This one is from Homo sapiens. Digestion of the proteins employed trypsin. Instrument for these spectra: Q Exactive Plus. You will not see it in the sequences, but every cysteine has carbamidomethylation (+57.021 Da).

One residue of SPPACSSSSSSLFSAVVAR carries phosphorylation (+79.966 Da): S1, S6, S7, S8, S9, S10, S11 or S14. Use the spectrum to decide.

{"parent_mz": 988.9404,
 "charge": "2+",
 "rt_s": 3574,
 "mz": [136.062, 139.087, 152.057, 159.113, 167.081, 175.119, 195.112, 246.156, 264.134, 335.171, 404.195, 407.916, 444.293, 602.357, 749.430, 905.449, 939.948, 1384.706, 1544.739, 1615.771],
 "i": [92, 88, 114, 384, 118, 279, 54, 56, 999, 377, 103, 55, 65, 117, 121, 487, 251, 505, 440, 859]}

The modification is on S1: S(ph)PPACSSSSSSLFSAVVAR. Looking at y18²⁺ at 905.449, y14 at 1384.706 and y16 at 1615.771, the match is with S1, not with S6. Modification at S1 explains y18²⁺ at 905.449, y14 at 1384.706 and y16 at 1615.771; modification at S7 does not. Evidence: y18²⁺ at 905.449, y14 at 1384.706 and y16 at 1615.771. Fits S1. Does not fit S8.

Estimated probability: 0.99
Fragment matches:
mz,ion
264.13,b3-H3PO4
1615.77,y16
1384.71,y14
905.45,y18²⁺
1544.74,y15
335.17,b4-H3PO4
175.12,y1
939.95,prec-H3PO4²⁺
749.43,y7
167.08,b2-H3PO4
602.36,y6
444.29,y4
246.16,y2
195.11,internal PP